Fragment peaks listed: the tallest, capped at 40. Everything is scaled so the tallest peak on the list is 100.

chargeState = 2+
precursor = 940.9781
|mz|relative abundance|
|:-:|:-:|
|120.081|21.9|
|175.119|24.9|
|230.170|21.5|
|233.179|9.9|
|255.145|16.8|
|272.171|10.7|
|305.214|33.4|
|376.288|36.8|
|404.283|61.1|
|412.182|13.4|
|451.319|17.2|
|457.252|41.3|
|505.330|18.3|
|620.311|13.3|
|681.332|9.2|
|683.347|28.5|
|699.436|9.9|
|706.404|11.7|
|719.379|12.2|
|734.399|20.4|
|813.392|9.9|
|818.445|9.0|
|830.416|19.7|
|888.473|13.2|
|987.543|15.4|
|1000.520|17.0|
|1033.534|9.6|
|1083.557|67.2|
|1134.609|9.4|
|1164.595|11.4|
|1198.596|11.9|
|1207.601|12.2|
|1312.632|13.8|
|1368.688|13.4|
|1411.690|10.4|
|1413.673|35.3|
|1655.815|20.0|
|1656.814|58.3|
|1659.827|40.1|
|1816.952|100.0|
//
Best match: [TMTpro]-VTGGDM[Oxidation]AVFPEGQPR (confidence 99%)
Explained intensity: 59%
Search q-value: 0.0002
Species: Mus musculus
Observed mass: 1879.942 Da
Marked peaks:
imm. F: 120.081
y1: 175.119
y2-NH3: 255.145
y2: 272.171
tag ion: 305.214
a1: 376.288
b1: 404.283
internal PEGQ: 412.182
y4: 457.252
b2: 505.330
y6: 683.347
a5: 706.404
b5: 734.399
y7-NH3: 813.392
y7: 830.416
b7-CH4SO: 888.473
b8-CH4SO: 987.543
y9: 1000.520
b8-H2O: 1033.534
y10-CH4SO: 1083.557
b9-CH4SO: 1134.609
y13-CH4SO: 1312.632
y14-CH4SO: 1413.673

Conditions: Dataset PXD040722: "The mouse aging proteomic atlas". Species: Mus musculus. Digested with trypsin. Measured on Orbitrap Fusion Lumos.